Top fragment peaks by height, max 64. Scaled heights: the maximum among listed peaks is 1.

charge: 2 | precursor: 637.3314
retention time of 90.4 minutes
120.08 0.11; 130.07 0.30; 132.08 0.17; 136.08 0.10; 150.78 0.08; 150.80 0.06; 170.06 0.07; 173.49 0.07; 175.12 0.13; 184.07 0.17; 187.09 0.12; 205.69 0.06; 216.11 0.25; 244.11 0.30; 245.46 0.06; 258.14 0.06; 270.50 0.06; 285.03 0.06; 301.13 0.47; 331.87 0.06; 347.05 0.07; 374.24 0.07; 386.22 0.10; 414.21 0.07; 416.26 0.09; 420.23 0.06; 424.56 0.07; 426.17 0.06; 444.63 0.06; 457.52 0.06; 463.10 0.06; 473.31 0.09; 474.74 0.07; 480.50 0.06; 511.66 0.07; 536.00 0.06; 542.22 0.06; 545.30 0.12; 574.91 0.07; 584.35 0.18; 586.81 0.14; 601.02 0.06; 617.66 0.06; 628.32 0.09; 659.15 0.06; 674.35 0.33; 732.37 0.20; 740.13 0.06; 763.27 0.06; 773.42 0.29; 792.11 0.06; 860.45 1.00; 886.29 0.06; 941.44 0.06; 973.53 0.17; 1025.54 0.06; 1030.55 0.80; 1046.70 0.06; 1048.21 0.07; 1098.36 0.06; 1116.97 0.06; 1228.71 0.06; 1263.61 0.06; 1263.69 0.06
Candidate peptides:
1) GWGLSVEELQR (99%)
Mods: none | Elemental formula: C56H88N16O18 | Precursor error: +1.6 ppm | Intensity explained: 52% | Cleavages seen: 8 of 10 | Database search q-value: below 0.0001 | Observed mass: 1272.648 Da | Order not fixed by the main ion series: G1-W2, L9-Q10
Peak annotations: 860.45 is y7, 1030.55 is y9, 301.13 is b3, 674.35 is y5, 244.11 is b2, 773.42 is y6, 216.11 is a2, 973.53 is y8, 175.12 is y1, 545.30 is y4, 386.22 is a4, 416.26 is y3, 628.32 is p-H2O++, 414.21 is b4, 258.14 is int. GLS

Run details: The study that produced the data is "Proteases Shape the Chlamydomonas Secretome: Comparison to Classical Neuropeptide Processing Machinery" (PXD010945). Source species: Chlamydomonas reinhardtii. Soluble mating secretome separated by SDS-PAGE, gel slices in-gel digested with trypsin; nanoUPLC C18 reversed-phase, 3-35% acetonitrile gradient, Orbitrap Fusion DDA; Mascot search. Recorded for this sample: material: soluble secretome of mating gametes; extract: SDS-PAGE gel slice, tryptic digest. Digestion of the proteins employed trypsin. Mass spectrometer: Orbitrap Fusion.